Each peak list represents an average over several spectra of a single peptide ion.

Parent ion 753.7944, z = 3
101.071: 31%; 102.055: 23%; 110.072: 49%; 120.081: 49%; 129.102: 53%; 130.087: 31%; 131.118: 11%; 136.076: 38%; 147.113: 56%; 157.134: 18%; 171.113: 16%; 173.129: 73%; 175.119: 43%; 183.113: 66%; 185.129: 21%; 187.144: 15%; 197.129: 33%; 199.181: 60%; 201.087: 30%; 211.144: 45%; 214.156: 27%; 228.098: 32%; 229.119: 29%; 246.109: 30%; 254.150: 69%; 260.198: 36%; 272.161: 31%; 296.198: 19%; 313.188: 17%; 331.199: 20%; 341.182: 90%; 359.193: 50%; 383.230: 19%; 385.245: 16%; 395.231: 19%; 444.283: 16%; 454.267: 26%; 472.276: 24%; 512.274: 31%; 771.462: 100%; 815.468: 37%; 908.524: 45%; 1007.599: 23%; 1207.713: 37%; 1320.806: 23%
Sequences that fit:
  ISASIIIQLLTVVHPTLAEIK, very high
Modifications: none
Explained intensity: 72%
Stretches of unproven order: I1-A3, I6-L9, T11-V12, P15-E19
Assigned peaks: imm Q 101.071, imm E 102.055, imm H 110.072, y1-H2O 129.102, y1-NH3 130.087, y1 147.113, internal LA-CO 157.134, a2 173.129, b2-H2O 183.113, internal LA 185.129, internal AE 201.087, internal SAS-H2O 228.098, internal SAS 246.109, b3-H2O 254.150, y2 260.198, b3 272.161, a4 331.199, b4-H2O 341.182, b4 359.193, internal PTLA 383.230, internal ASII 385.245, a5 444.283, b5-H2O 454.267, b5 472.276, internal PTLAE 512.274, y7 771.462, y8 908.524, y9 1007.599, y11 1207.713, y12 1320.806

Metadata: Organism(s): Escherichia coli. Frag. method: HCD.